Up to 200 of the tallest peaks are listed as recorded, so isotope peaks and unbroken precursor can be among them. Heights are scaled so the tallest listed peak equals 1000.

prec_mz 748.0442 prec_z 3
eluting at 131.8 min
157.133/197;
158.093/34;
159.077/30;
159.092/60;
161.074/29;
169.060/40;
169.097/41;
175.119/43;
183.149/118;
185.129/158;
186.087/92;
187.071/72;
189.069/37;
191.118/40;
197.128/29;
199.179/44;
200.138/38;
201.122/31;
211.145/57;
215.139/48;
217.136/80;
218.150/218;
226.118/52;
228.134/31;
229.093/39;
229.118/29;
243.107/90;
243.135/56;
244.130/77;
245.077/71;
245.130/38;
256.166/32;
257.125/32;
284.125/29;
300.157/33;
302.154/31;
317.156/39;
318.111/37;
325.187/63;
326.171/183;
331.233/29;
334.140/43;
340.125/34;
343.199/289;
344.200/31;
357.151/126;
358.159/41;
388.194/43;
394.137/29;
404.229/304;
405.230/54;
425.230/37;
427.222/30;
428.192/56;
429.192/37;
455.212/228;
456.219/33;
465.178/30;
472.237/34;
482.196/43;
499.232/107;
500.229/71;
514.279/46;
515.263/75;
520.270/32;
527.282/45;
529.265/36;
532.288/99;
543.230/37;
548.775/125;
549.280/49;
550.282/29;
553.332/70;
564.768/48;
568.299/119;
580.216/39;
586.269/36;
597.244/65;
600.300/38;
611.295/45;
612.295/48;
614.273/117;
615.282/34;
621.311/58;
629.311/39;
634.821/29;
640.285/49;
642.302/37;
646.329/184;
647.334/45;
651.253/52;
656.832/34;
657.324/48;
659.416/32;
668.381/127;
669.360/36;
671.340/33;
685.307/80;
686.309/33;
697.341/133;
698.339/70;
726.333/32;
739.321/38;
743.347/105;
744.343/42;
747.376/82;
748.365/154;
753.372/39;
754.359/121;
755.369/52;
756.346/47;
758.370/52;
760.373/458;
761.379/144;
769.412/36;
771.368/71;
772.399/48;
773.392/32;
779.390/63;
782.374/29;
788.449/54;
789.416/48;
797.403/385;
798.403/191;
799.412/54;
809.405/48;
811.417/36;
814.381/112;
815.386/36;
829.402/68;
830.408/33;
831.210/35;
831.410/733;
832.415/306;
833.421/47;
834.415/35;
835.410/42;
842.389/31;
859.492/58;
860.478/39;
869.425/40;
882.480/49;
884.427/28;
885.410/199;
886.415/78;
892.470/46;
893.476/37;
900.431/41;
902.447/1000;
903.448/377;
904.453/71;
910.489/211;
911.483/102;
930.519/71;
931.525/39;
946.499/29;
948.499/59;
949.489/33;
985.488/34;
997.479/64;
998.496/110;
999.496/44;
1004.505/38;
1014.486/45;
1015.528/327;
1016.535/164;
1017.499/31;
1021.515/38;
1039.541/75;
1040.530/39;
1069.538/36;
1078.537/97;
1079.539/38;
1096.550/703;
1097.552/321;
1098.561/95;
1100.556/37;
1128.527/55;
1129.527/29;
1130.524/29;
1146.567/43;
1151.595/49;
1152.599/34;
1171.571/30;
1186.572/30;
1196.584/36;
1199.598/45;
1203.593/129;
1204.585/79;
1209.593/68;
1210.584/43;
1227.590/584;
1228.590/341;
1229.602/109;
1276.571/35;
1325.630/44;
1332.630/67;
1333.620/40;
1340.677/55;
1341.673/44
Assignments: y2 +AK = 218.150 | y3 +W = 404.229 | y4 +Q = 532.288 | y5 +N = 646.329 | y6 +N = 760.373 | y7 +A = 831.410 | y8 +A = 902.447 | y9 +L = 1015.528 | y10 +M = 1146.567 | y11 +G = 1203.593 | y12 +E = 1332.630 | b2 +KD = 244.130 | b3 +V = 343.199 | b5 +PL = 553.332 | b7 +DE = 797.403 | b8 +I = 910.489 | b9++ +E = 520.270 | b10 +G = 1096.550 | b10++ = 548.775 | b11 +M = 1227.590 | b12 +L = 1340.677 | y2-H2O = 200.138 | y2-NH3 = 201.122 | y4-H2O = 514.279 | y4-NH3 = 515.263 | y6-NH3 = 743.347 | y7-NH3 = 814.381 | y9-NH3 = 998.496 | y11-NH3 = 1186.572 | b2-H2O = 226.118 | b3-H2O = 325.187 | b3-NH3 = 326.171 | b7-H2O = 779.390 | b8-H2O = 892.470 | b9-H2O = 1021.515 | b10-H2O = 1078.537 | a7 = 769.412 | a11 = 1199.598 | int AN-CO = 158.093 | int EG-CO = 159.077 | int GM-CO = 161.074 | int EG-H2O = 169.060 | int PL-CO = 183.149 | int AN = 186.087 | int EG = 187.071 | int GM = 189.069 | int VP = 197.128 | int PL = 211.145 | int EI-CO = 215.139 | int ML-CO = 217.136 | int NN = 229.093 | int LD = 229.118 | int NQ = 243.107 | int EI = 243.135 | int DE = 245.077 | int ML = 245.130 | int AAN = 257.125 | int IEG = 300.157 | int GML = 302.154 | int EGM = 318.111 | int NNQ = 357.151 | int LDE = 358.159 | int ANNQ = 428.192 | int PLDE = 455.212 | int NNQW = 543.230 | int PLDEI = 568.299 | int PLDEIE = 697.341 | imm(W) = 159.092 | b3 isotope = 344.200 | y3 isotope = 405.230 | int PLDE isotope = 456.219 | b10++ isotope = 549.280 | y5 isotope = 647.334 | int PLDEIE isotope = 698.339 | y6 isotope = 761.379 | b7 isotope = 798.403 | b7 2nd isotope = 799.412 | y7-NH3 isotope = 815.386 | y7 isotope = 832.415 | y7 2nd isotope = 833.421 | b8-H2O isotope = 893.476 | y8 isotope = 903.448 | y8 2nd isotope = 904.453 | y9-NH3 isotope = 999.496 | y9 isotope = 1016.535 | b10-H2O isotope = 1079.539 | b10 isotope = 1097.552 | b10 2nd isotope = 1098.561 | b11 isotope = 1228.590 | b11 2nd isotope = 1229.602 | b12 isotope = 1341.673
Possible sequences:
1. KDVPLDEIEGMLAANNQWAK (confident, 99%)
Formula: C98H156N26O32S; Bonds covered: 15 of 19; Observed mass: 2241.111 Da; Order taken from the database: K1-D2, P4-L5, D6-E7, A19-K20
Likely co-fragmented peptide: AIADGVALDLDNAAAAEASAVALK, charge 3, m/z 747.40; its peaks: b2 = 185.129 | b3 = 256.166 | y3 = 331.233 | b6 = 527.282 | y8 = 788.449 | y9 = 859.492 | y10 = 930.519

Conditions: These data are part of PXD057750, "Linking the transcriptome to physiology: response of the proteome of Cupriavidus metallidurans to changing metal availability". The analysed material came from Cupriavidus metallidurans CH34. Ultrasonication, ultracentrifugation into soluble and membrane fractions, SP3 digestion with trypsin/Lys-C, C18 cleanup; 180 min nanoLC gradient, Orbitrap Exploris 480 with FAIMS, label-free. Conditions of this sample: medium: Tris-buffered mineral salt medium with sodium gluconate. The enzyme used for digestion was trypsin. Run on Orbitrap Exploris 480, fragmented with HCD.